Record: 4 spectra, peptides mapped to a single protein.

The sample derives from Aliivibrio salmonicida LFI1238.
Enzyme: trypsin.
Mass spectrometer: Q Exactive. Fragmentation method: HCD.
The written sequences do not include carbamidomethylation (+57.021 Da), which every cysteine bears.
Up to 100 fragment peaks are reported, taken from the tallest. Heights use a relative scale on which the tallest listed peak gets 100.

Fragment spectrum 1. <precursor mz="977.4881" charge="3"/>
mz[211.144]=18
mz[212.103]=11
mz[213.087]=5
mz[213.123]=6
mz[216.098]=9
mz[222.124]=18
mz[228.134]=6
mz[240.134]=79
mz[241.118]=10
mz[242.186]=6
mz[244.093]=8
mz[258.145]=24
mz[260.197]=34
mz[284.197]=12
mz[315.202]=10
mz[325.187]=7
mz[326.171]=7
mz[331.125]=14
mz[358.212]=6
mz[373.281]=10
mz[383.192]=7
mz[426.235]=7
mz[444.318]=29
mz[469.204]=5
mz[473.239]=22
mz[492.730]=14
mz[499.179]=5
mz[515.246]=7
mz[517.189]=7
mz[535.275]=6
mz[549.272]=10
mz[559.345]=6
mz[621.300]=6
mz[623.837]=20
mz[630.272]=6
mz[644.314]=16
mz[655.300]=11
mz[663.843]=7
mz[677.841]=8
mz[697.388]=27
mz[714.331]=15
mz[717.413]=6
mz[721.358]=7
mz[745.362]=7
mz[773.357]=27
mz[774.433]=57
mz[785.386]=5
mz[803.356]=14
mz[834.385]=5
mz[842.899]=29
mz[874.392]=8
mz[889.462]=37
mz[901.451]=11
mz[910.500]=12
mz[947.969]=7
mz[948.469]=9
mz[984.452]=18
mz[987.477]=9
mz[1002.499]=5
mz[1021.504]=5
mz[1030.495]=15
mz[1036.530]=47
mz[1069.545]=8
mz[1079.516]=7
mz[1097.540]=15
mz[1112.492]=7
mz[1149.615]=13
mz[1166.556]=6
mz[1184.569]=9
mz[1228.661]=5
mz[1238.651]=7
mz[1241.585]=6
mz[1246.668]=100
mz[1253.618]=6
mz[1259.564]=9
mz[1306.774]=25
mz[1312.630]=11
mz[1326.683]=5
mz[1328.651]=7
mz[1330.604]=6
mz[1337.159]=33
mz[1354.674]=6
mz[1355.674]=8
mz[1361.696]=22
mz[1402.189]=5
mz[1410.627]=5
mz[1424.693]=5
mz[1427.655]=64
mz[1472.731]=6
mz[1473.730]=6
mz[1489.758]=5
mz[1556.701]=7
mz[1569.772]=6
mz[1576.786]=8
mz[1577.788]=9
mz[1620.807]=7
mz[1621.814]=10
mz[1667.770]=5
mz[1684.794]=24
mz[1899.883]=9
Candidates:
  KEPAFGRDEPNLSQDPLFDGGTDAILK 99%
Peak labels: 211.14 = internal PL, 212.10 = internal PN, 213.09 = internal DP, 216.10 = internal SQ, 228.13 = internal NL, 240.13 = b2-H2O, 241.12 = b2-NH3, 242.19 = y2-H2O, 244.09 = internal QD, 258.15 = b2, 260.20 = y2, 325.19 = internal PNL, 326.17 = internal DPL, 331.13 = internal SQD, 358.21 = internal PLF, 373.28 = y3, 426.24 = b4, 444.32 = y4, 473.24 = internal DPLF, 559.35 = y5, 621.30 = b11^2, 623.84 = y12^2, 644.31 = internal PAFGRD, 655.30 = internal PNLSQD, 677.84 = b12^2, 717.41 = y7, 721.36 = b13^2, 774.43 = y8, 785.39 = b14^2, 834.39 = b15-NH3^2, 842.90 = b15^2, 889.46 = y9, 901.45 = b8, 947.97 = b17^2, 948.47 = b17^2 13C, 1002.50 = a9, 1021.50 = b18^2, 1030.50 = b9, 1036.53 = y10, 1149.62 = y11, 1228.66 = y12-H2O, 1241.59 = b11, 1246.67 = y12, 1326.68 = a12, 1328.65 = y25-NH3^2, 1337.16 = y25^2, 1354.67 = b12, 1355.67 = b12 13C, 1361.70 = y13, 1424.69 = b13-NH3, 1472.73 = y14-NH3, 1473.73 = y14-NH3 13C, 1489.76 = y14, 1569.77 = b14, 1576.79 = y15, 1577.79 = y15 13C, 1667.77 = b15-NH3, 1684.79 = b15

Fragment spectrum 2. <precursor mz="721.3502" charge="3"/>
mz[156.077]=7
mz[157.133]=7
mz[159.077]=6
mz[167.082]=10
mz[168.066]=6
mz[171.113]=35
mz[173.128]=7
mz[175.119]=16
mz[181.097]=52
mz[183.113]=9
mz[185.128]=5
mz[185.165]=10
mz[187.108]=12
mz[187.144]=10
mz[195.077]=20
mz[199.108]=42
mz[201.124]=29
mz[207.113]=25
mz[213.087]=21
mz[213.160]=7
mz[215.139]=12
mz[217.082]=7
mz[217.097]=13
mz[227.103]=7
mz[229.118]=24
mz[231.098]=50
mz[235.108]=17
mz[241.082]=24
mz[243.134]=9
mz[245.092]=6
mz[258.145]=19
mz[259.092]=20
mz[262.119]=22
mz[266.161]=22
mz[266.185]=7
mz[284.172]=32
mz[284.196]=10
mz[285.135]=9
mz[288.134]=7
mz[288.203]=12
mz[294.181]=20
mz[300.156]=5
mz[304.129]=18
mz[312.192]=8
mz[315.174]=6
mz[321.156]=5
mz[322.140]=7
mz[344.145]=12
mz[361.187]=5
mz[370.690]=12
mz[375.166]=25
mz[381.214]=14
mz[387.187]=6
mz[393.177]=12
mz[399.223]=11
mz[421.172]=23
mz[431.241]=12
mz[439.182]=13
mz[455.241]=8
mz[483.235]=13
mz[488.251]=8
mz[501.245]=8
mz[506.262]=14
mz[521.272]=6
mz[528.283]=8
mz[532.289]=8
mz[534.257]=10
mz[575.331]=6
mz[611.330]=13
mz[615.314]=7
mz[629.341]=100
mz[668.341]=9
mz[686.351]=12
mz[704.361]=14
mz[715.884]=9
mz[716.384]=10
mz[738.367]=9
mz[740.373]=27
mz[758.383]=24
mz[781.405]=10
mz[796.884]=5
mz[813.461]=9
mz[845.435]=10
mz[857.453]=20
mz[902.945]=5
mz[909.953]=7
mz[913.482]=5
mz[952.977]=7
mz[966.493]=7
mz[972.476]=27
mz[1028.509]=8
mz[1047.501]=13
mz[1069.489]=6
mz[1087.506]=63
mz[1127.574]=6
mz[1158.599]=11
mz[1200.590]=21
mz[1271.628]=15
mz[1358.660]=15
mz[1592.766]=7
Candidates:
  EEPTISFSAIDDVEPTFHK 99%
Peak labels: 231.10 = a2, 241.08 = b2-H2O, 259.09 = b2, 266.16 = y2-H2O, 284.17 = y2, 294.18 = internal PTI-H2O, 300.16 = internal AID, 304.13 = internal SFS-H2O, 312.19 = internal PTI, 315.17 = y5^2, 322.14 = internal SFS, 344.15 = internal IDD, 370.69 = y6-H2O^2, 387.19 = internal SAID, 393.18 = internal SFSA, 399.22 = internal PTIS, 431.24 = y3, 439.18 = b4-H2O, 483.24 = internal PTFH, 532.29 = y4, 611.33 = y5-H2O, 629.34 = y5, 740.37 = y6-H2O, 758.38 = y6, 796.88 = y14^2, 857.45 = y7, 972.48 = y8, 1069.49 = y9-H2O, 1087.51 = y9, 1200.59 = y10, 1271.63 = y11, 1358.66 = y12, 1592.77 = y14

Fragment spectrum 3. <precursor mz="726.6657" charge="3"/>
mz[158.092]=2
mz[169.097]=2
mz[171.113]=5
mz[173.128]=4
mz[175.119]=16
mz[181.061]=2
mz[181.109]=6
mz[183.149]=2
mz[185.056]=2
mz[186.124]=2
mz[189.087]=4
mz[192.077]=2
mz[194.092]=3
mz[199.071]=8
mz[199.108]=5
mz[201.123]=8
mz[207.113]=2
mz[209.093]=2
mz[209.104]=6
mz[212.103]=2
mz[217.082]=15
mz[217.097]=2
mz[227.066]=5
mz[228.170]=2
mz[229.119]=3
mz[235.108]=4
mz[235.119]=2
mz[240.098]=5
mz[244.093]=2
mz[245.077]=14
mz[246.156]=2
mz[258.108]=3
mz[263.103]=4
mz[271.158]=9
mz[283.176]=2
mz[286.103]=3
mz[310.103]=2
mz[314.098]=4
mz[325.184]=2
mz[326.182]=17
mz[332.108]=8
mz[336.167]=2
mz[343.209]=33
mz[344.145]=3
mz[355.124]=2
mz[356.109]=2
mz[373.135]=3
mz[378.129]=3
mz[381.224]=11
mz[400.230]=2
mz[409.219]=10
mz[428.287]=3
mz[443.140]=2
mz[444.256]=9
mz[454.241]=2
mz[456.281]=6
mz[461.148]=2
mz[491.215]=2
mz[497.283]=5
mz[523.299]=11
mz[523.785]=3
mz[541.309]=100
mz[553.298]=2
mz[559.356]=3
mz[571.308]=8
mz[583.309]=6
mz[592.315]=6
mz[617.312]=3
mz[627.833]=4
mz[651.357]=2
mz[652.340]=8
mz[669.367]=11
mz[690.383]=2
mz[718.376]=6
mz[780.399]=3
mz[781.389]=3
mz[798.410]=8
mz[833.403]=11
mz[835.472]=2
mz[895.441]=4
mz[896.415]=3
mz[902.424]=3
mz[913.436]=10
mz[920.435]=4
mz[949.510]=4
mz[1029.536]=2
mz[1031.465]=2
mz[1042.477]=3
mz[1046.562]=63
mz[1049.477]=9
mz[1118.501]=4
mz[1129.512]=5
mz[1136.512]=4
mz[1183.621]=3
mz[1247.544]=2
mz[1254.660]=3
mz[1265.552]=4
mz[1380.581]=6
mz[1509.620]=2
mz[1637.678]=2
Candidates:
  KVDIDFDSESEDEQPTPAR 99%
Peak labels: 158.09 = y1-NH3, 169.10 = internal PA, 171.11 = internal PT-CO, 175.12 = y1, 189.09 = internal SE-CO, 199.07 = internal SE-H2O, 199.11 = internal PT, 201.12 = internal DI-CO, 217.08 = internal SE, 227.07 = internal ED-H2O, 228.17 = b2, 229.12 = internal DI, 235.11 = internal DF-CO, 240.10 = internal EQ-H2O, 245.08 = internal ED, 246.16 = y2, 258.11 = internal EQ, 263.10 = internal DF, 271.16 = y5^2, 314.10 = internal DSE-H2O, 325.18 = b3-H2O, 326.18 = y3-NH3, 332.11 = internal DSE, 343.21 = y3, 344.15 = internal DID, 355.12 = internal DEQ-H2O, 373.14 = internal DEQ, 378.13 = internal DFD, 428.29 = a4, 444.26 = y4, 456.28 = b4, 461.15 = internal ESED, 491.22 = internal DIDF, 523.30 = y5-H2O, 541.31 = y5, 553.30 = b5-H2O, 571.31 = b5, 651.36 = y6-H2O, 652.34 = y6-NH3, 669.37 = y6, 690.38 = a6, 718.38 = b6, 780.40 = y7-H2O, 781.39 = y7-NH3, 798.41 = y7, 833.40 = b7, 896.42 = y8-NH3, 902.42 = b8-H2O, 913.44 = y8, 920.44 = b8, 1031.47 = b9-H2O, 1042.48 = y9, 1049.48 = b9, 1118.50 = b10-H2O, 1129.51 = y10, 1136.51 = b10, 1247.54 = b11-H2O, 1265.55 = b11, 1380.58 = b12, 1509.62 = b13, 1637.68 = b14

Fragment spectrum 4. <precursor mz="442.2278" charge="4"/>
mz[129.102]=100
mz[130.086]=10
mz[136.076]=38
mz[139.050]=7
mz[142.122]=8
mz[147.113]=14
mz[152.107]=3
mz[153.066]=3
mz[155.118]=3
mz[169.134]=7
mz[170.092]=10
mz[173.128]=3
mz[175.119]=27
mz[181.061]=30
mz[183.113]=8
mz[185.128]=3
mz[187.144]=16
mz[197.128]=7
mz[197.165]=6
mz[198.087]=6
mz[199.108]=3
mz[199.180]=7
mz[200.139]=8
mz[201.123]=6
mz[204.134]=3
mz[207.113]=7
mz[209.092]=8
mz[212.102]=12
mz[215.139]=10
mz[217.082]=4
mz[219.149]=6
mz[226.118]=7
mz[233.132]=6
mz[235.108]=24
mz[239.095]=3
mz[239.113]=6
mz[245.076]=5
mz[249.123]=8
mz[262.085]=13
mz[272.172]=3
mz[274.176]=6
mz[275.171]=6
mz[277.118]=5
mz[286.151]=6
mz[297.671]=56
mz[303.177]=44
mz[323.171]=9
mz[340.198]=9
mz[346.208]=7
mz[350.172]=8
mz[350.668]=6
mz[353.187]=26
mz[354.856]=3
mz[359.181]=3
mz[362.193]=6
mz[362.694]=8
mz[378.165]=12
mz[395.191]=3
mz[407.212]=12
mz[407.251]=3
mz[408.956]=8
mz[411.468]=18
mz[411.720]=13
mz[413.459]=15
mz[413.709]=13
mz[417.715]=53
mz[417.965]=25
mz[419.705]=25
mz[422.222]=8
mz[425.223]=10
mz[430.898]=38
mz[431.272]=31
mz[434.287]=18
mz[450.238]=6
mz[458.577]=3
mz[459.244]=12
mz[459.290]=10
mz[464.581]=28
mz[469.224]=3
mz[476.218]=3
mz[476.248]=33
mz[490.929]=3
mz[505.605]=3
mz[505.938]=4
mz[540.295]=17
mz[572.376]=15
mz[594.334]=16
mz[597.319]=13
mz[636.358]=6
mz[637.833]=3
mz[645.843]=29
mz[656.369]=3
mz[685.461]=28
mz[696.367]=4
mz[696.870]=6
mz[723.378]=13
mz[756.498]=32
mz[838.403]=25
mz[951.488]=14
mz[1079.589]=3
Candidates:
  NM(ox)LTPNKIDEYKQR 99%
Peak labels: 136.08 = imm(Y), 175.12 = y1, 198.09 = b2-CH4SO, 262.09 = b2, 286.15 = y2-NH3, 297.67 = y4^2, 303.18 = y2, 340.20 = internal PNK, 353.19 = y5-H2O^2, 362.19 = y5^2, 419.71 = y6^2, 430.90 = y10^3, 431.27 = y3, 464.58 = y11^3, 476.22 = b4, 476.25 = y7^2, 540.30 = y8^2, 594.33 = y4, 597.32 = y9^2, 645.84 = y10^2, 696.37 = y11^2, 696.87 = y11^2 13C, 723.38 = y5, 838.40 = y6, 951.49 = y7, 1079.59 = y8

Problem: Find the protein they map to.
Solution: Cell division protein ZipA (zipA, B6EJQ7).

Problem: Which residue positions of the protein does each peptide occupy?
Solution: KVDIDFDSESEDEQPTPAR (38-56), KEPAFGRDEPNLSQDPLFDGGTDAILK (73-99), EEPTISFSAIDDVEPTFHK (129-147), NMLTPNKIDEYKQR (289-302).

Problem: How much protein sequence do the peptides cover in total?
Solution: 79 of 308 residues, which is 26%.